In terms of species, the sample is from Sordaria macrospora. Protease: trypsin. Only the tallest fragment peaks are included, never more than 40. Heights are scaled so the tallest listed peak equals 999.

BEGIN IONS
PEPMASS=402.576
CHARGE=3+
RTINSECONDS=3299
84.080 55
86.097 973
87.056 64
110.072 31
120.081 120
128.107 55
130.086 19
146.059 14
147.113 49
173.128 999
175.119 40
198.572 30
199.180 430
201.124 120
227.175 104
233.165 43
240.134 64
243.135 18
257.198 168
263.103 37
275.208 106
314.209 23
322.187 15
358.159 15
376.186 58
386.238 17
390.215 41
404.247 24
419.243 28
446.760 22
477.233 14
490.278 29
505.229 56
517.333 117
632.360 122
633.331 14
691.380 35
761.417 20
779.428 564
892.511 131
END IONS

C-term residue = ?
Lysine, symbol K.

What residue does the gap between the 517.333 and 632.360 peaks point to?
With a residue mass of 115.027, aspartate (D) matches the gap of 115.027.

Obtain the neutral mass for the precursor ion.
From (m/z − 1.00728) × 3 we get 1204.706 Da.

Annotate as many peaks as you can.
173.128 [a2]; 86.097 [immonium L/I]; 779.428 [y6]; 199.180 [internal II-CO]; 257.198 [y2-H2O]; 892.511 [y7]; 632.360 [y5]; 201.124 [b2]; 120.081 [immonium F]; 517.333 [y4]; 275.208 [y2]; 227.175 [internal II]; 376.186 [internal IFD]; 505.229 [internal FDLE]; 84.080 [immonium K-NH3]; 147.113 [y1]; 390.215 [y6++]; 263.103 [internal FD]; 404.247 [y3]; 314.209 [b3]; 446.760 [y7++]; 761.417 [y6-H2O]; 130.086 [y1-NH3]; 243.135 [internal LE]; 386.238 [y3-H2O]; 358.159 [internal DLE]

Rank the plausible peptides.
  SIIIFDLEKK [almost certain, 99%]